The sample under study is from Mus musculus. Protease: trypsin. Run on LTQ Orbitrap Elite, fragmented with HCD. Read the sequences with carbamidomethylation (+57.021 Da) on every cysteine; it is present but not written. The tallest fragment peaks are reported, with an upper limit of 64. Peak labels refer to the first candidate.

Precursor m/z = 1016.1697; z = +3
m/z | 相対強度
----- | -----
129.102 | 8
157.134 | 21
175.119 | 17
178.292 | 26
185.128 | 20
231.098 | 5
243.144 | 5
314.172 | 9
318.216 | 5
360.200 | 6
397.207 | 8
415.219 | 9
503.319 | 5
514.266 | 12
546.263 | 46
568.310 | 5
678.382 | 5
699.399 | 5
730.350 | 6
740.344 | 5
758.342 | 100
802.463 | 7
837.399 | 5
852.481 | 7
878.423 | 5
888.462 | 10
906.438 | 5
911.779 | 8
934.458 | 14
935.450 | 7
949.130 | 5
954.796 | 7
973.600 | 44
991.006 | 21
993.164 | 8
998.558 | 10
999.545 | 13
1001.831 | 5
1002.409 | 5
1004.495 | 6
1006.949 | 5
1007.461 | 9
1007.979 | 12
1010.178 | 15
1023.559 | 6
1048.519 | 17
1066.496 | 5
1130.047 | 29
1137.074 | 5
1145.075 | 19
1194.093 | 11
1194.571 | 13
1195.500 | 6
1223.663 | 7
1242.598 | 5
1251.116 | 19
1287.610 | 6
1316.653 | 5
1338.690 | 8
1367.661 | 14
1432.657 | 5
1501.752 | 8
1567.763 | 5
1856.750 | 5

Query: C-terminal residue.
Arginine, written R.

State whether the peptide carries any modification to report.
Nope.

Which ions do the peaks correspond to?
mz,ion
175.119,y1
360.200,y3
758.342,y7
1002.409,y9
1567.763,y14
934.458,y17^2
991.006,y18^2
1048.519,y19^2
1130.047,y20^2
1194.093,y21^2
1316.653,y23^2
911.779,y24^3
954.796,y25^3
185.128,b2
314.172,b3
415.219,b4
546.263,b5
1066.496,b9
1145.075,b20^2
1251.116,b22^2
740.344,y7-H2O
397.207,b4-H2O
1242.598,b22-NH3^2
157.134,a2
1010.178,precursor-H2O^3
231.098,int ET
243.144,int NK

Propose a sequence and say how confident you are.
ALETMNKYDLSGRPLNIKEDPDGENAR, near certain, 99%